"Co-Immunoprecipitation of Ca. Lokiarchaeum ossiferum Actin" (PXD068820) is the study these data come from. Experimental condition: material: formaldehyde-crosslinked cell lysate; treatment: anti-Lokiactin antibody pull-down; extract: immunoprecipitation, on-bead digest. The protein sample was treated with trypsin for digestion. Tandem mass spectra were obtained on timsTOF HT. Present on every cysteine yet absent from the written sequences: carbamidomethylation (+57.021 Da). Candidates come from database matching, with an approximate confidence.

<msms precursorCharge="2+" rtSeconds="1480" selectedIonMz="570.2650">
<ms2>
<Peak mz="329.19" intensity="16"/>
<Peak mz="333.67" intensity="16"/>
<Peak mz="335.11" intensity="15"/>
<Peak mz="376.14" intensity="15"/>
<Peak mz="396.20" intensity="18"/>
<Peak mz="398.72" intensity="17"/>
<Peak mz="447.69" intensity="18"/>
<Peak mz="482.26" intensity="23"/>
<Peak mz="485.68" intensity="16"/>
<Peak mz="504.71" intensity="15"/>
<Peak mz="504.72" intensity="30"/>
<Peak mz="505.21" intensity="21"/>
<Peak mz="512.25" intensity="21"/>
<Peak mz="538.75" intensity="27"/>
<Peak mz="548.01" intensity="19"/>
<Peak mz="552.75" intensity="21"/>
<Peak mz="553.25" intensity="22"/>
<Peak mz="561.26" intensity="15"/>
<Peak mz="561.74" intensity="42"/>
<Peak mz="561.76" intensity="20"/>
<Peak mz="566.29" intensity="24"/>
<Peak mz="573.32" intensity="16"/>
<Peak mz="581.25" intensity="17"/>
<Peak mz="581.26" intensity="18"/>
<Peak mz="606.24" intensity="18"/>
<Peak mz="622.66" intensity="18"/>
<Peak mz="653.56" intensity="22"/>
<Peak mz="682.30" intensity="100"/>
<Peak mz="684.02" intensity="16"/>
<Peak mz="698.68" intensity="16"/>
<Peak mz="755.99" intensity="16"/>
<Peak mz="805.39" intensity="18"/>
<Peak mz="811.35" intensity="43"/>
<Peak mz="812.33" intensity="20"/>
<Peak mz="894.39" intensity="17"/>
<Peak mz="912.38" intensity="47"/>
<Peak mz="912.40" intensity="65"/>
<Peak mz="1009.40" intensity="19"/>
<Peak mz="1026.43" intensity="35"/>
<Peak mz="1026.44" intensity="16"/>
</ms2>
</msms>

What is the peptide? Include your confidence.
1) LNTETGDFDK (confidence 99%)

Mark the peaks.
329.19	b3
447.69	y8-H2O++
504.72	y9-H2O++
505.21	y9-NH3++
561.26	prec-H2O++
561.76	prec-NH3++
581.25	y5
682.30	y6
811.35	y7
894.39	y8-H2O
912.40	y8
1009.40	y9-NH3
1026.44	y9

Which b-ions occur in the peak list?
b3.